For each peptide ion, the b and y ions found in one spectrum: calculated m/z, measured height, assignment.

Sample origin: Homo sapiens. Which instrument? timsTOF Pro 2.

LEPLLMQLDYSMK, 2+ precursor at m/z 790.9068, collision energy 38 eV
Mz:243.134; ab:694; id:b2
Mz:340.187; ab:589; id:b3
Mz:365.185; ab:725; id:y3
Mz:453.271; ab:315; id:b4
Mz:528.249; ab:358; id:y4
Mz:566.355; ab:999; id:b5
Mz:643.276; ab:704; id:y5
Mz:697.395; ab:610; id:b6
Mz:756.360; ab:347; id:y6
Mz:884.418; ab:967; id:y7
Mz:938.538; ab:757; id:b8
Mz:1015.459; ab:410; id:y8
Mz:1053.565; ab:463; id:b9
Mz:1128.543; ab:915; id:y9
Mz:1241.627; ab:347; id:y10
Mz:1338.680; ab:883; id:y11
Mz:1467.722; ab:137; id:y12

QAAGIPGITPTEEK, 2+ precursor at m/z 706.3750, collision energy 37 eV
Mz:271.140; ab:587; id:b3
Mz:328.162; ab:298; id:b4
Mz:441.246; ab:596; id:b5
Mz:603.298; ab:368; id:y5
Mz:704.346; ab:596; id:y6
Mz:708.404; ab:833; id:b8
Mz:874.452; ab:579; id:y8
Mz:971.504; ab:999; id:y9
Mz:1141.610; ab:307; id:y11
Mz:1212.647; ab:359; id:y12
Mz:1283.684; ab:219; id:y13

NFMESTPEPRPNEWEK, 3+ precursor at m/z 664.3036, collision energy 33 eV
Mz:262.119; ab:669; id:b2
Mz:393.159; ab:547; id:b3
Mz:462.235; ab:500; id:y3
Mz:522.202; ab:792; id:b4
Mz:528.267; ab:641; id:y8^2
Mz:592.788; ab:858; id:y9^2
Mz:609.234; ab:622; id:b5
Mz:641.315; ab:650; id:y10^2
Mz:691.839; ab:254; id:y11^2
Mz:705.320; ab:726; id:y5
Mz:735.355; ab:641; id:y12^2
Mz:799.876; ab:565; id:y13^2
Mz:865.396; ab:999; id:y14^2
Mz:1055.527; ab:339; id:y8
Mz:1281.622; ab:189; id:y10

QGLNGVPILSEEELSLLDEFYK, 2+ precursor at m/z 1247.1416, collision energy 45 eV
Mz:457.245; ab:999; id:y3
Mz:470.236; ab:704; id:b5
Mz:569.304; ab:988; id:b6
Mz:586.287; ab:772; id:y4
Mz:701.314; ab:601; id:y5
Mz:779.441; ab:772; id:b8
Mz:814.398; ab:159; id:y6
Mz:892.525; ab:783; id:b9
Mz:1014.514; ab:420; id:y8
Mz:1256.641; ab:601; id:y10

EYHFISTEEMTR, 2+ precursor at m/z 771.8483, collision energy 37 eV
Mz:430.172; ab:999; id:b3
Mz:536.250; ab:652; id:y4
Mz:577.241; ab:782; id:b4
Mz:665.292; ab:622; id:y5
Mz:690.325; ab:796; id:b5
Mz:853.372; ab:680; id:y7
Mz:966.456; ab:507; id:y8
Mz:1113.525; ab:348; id:y9

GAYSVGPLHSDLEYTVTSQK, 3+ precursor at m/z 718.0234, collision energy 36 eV
Mz:292.129; ab:344; id:b3
Mz:362.203; ab:312; id:y3
Mz:379.161; ab:465; id:b4
Mz:463.251; ab:395; id:y4
Mz:562.320; ab:325; id:y5
Mz:663.367; ab:878; id:y6
Mz:663.820; ab:127; id:b13^2
Mz:704.341; ab:611; id:y12^2
Mz:809.410; ab:293; id:y14^2
Mz:826.430; ab:64; id:y7
Mz:837.920; ab:999; id:y15^2
Mz:887.455; ab:484; id:y16^2
Mz:930.971; ab:299; id:y17^2
Mz:1003.479; ab:248; id:b19^2
Mz:1012.502; ab:286; id:y18^2
Mz:1068.557; ab:204; id:y9
Mz:1183.584; ab:127; id:y10
Mz:1197.590; ab:165; id:b12
Mz:1270.616; ab:70; id:y11
Mz:1407.675; ab:344; id:y12

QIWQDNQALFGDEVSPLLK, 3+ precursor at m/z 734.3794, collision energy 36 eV
Mz:470.334; ab:999; id:y4
Mz:557.366; ab:633; id:y5
Mz:656.434; ab:689; id:y6
Mz:671.315; ab:577; id:b5
Mz:785.358; ab:619; id:b6
Mz:785.477; ab:436; id:y7
Mz:957.525; ab:127; id:y9
Mz:984.453; ab:675; id:b8
Mz:1097.537; ab:647; id:b9
Mz:1104.594; ab:619; id:y10
Mz:1217.678; ab:155; id:y11

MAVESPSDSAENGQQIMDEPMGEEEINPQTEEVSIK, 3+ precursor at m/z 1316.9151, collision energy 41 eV
Mz:575.340; ab:999; id:y5
Mz:805.430; ab:262; id:y7
Mz:975.409; ab:464; id:b10
Mz:1030.542; ab:559; id:y9
Mz:1144.584; ab:119; id:y10
Mz:1218.494; ab:999; id:b12

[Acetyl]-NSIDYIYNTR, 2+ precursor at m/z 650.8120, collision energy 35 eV
Mz:472.204; ab:999; id:b4
Mz:553.273; ab:826; id:y4
Mz:666.357; ab:690; id:y5
Mz:829.420; ab:708; id:y6
Mz:1057.531; ab:345; id:y8

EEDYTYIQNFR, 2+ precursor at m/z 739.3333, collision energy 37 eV
Mz:259.092; ab:710; id:b2
Mz:322.187; ab:677; id:y2
Mz:374.119; ab:810; id:b3
Mz:436.230; ab:821; id:y3
Mz:564.289; ab:611; id:y4
Mz:638.230; ab:710; id:b5
Mz:677.373; ab:999; id:y5
Mz:801.294; ab:233; id:b6
Mz:840.436; ab:688; id:y6
Mz:941.484; ab:766; id:y7
Mz:1042.436; ab:244; id:b8
Mz:1104.547; ab:877; id:y8
Mz:1219.574; ab:799; id:y9

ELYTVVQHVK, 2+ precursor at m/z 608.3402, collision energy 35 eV
Mz:383.240; ab:999; id:y3
Mz:406.197; ab:729; id:b3
Mz:511.299; ab:749; id:y4
Mz:610.367; ab:539; id:y5
Mz:709.436; ab:629; id:y6
Mz:810.483; ab:649; id:y7
Mz:973.547; ab:220; id:y8

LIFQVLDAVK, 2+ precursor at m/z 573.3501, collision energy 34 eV
Mz:227.175; ab:569; id:b2
Mz:246.181; ab:526; id:y2
Mz:317.218; ab:999; id:y3
Mz:374.244; ab:612; id:b3
Mz:432.245; ab:559; id:y4
Mz:545.329; ab:913; id:y5
Mz:644.398; ab:451; id:y6
Mz:772.456; ab:838; id:y7
Mz:919.525; ab:870; id:y8
Mz:1032.609; ab:473; id:y9

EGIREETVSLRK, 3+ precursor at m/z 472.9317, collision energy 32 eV
Mz:416.298; ab:537; id:y3
Mz:456.257; ab:428; id:b4
Mz:503.330; ab:428; id:y4
Mz:585.299; ab:546; id:b5
Mz:602.398; ab:999; id:y5
Mz:615.862; ab:604; id:y10^2
Mz:635.841; ab:663; id:b11^2
Mz:703.446; ab:269; id:y6
Mz:714.342; ab:386; id:b6
Mz:815.389; ab:554; id:b7